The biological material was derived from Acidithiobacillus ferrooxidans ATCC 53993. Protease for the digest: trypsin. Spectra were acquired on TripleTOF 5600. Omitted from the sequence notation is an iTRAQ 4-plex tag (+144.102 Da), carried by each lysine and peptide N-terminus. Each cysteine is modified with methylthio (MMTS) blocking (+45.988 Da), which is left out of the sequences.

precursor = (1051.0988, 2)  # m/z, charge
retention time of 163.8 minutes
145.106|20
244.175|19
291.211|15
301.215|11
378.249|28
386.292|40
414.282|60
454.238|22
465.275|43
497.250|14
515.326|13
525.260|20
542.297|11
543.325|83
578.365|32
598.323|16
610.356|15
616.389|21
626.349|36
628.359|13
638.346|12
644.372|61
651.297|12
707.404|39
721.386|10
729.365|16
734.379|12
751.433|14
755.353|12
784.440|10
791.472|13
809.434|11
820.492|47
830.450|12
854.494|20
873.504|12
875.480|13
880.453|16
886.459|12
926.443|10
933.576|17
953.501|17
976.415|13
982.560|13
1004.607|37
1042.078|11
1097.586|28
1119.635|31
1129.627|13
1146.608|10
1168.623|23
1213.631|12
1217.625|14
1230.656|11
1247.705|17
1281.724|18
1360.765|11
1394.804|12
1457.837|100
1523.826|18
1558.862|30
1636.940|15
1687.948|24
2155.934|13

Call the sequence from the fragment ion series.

A neutral mass of 2100.183 Da follows from the precursor at m/z 1051.0988 with charge 2+.

y fragments, read from the C-terminus, starting with one water and one proton (19.018):
y1 291.211: +272.193 = K(+144.10)
y2 378.249: +87.038 = S
y3 465.275: +87.026 = S
y4 578.365: +113.090 = L/I
y5 707.404: +129.039 = E
y6 820.492: +113.088 = L/I
y7 933.576: +113.084 = L/I
y8 1004.607: +71.031 = A
y9 1119.635: +115.028 = D
y10 1247.705: +128.070 = Q
y12 1457.837: +210.132 = a gap that may be L/I + P (this step gives no order)
Step from the final y ion to the whole peptide (MH+): 643.35 = an unassigned stretch

b ladder (N-terminus first), start = proton (1.007):
b1 244.175: +243.168 = V with the terminal +144.10
b3 414.282: +170.107 = a gap that may be A + V, or G + L/I (this step gives no order)
b4 543.325: +129.043 = E
b5 644.372: +101.047 = T
b7 854.494: +210.122 = a gap that may be L/I + P (this step gives no order)
b8 982.560: +128.066 = Q
b9 1097.586: +115.026 = D
b10 1168.623: +71.037 = A
b11 1281.724: +113.101 = L/I
b12 1394.804: +113.080 = L/I
b14 1636.940: +242.136 = a gap that may be E + L/I (this step gives no order)
Gap from the last b ion to MH+ - H2O: 446.24 = an unassigned stretch

Together the steps give V<170.107>ET<210.122>QDALLELSSK, with each open stretch written as its mass. Leu and Ile weigh the same, so both are written L.

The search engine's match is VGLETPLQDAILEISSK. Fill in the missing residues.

170.107: GL, 170.106 by calculation
210.122: PL, 210.137 by calculation
Its calculated mass is 2100.192 Da, and the precursor gives 2100.183.

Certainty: high, 99%
Assigned peaks: 244.18 is b(1), 291.21 is y(1), 378.25 is y(2), 386.29 is a(3), 414.28 is b(3), 465.28 is y(3), 515.33 is a(4), 543.33 is b(4), 578.37 is y(4), 638.35 is int. PLQDAI, 644.37 is b(5), 707.40 is y(5), 820.49 is y(6), 854.49 is b(7), 933.58 is y(7), 982.56 is b(8), 1004.61 is y(8), 1042.08 is precursor-H2O 2+, 1097.59 is b(9), 1119.64 is y(9), 1168.62 is b(10), 1230.66 is y(10)-NH3, 1247.71 is y(10), 1281.72 is b(11), 1360.77 is y(11), 1394.80 is b(12), 1457.84 is y(12), 1523.83 is b(13), 1558.86 is y(13), 1636.94 is b(14), 1687.95 is y(14)